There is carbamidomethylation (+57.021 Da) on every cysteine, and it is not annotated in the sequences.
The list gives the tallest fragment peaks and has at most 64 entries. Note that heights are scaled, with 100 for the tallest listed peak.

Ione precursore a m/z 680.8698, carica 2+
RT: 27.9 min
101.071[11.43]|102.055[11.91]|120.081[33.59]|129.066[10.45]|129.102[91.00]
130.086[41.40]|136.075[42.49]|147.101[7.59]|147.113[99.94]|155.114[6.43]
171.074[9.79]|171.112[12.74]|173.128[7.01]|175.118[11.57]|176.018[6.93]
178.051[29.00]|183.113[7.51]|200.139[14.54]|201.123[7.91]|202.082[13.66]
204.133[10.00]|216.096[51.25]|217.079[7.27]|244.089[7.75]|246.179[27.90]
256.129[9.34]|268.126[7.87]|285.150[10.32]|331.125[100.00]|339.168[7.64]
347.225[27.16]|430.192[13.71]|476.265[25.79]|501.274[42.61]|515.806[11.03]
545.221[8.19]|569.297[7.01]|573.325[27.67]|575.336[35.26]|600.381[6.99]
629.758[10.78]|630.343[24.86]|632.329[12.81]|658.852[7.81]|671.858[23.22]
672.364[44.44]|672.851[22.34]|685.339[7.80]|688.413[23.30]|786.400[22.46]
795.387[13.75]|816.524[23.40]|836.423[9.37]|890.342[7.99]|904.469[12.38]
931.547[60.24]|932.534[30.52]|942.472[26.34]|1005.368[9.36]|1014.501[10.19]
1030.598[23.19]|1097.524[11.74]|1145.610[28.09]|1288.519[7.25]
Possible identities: {"TNDVDKIVETVK": 0.99}
Mods: none
Molecular formula: C58H101N15O22
Precursor mass error: +0.4 ppm
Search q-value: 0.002
Protein match: Bifunctional malic/malolactic enzyme (ytsJ, O34962)
Organism: Bacillus subtilis
Measured neutral mass: 1359.725 Da
Residues whose order the peaks leave open: none
Assigned peaks: imm(E) at 102.055, y1-H2O at 129.102, y1-NH3 at 130.086, y1 at 147.113, internal TV-CO at 173.128, internal TV-H2O at 183.113, internal TV at 201.123, b2 at 216.096, y2 at 246.179, b3 at 331.125, y3 at 347.225, b4 at 430.192, y4 at 476.265, y9^2+ at 515.806, b5 at 545.221, y10^2+ at 573.325, y5 at 575.336, y11^2+ at 630.343, prec-H2O^2+ at 671.858, prec-NH3^2+ at 672.364, y6 at 688.413, b7 at 786.400, y7 at 816.524, y8 at 931.547, b9 at 1014.501, y9 at 1030.598, b10-H2O at 1097.524

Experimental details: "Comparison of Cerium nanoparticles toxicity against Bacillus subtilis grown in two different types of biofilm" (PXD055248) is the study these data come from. Material from Bacillus subtilis was analysed. Conditions of this sample: strain: NCIB3610. Peptides were produced with trypsin as the protease. Instrument = Q Exactive.